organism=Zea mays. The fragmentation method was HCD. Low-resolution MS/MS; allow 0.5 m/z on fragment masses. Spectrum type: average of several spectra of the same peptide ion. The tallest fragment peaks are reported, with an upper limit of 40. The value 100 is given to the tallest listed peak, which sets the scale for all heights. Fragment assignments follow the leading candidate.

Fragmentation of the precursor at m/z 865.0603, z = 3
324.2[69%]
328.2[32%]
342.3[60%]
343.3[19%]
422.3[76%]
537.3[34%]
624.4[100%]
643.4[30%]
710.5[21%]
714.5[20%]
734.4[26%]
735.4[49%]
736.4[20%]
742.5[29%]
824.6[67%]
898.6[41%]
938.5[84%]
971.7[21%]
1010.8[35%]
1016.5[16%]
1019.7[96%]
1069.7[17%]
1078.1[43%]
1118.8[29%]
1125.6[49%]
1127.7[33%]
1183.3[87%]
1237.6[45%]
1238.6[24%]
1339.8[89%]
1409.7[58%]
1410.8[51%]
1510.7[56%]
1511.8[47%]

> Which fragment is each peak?
ion	m/z
y4	422.3
y5 +D	537.3
y6 +S	624.4
y8 +WQ	938.5
y11 +IGE	1237.6
y13 +GD	1409.7
y14 +T	1510.7
y15^2 +H	824.6
y18^2 +GWF	1019.7
y21^2 +LVD	1183.3
b3 +EVL	342.3
y7-H2O	734.4
b3-H2O	324.2
b13^2 or y7-NH3	735.4
y11 iso1	1238.6
y13 iso1	1410.8
y14 iso1	1511.8

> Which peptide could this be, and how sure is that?
1) EVLVDGWFHTGDIGEWQSDGSMK: 99%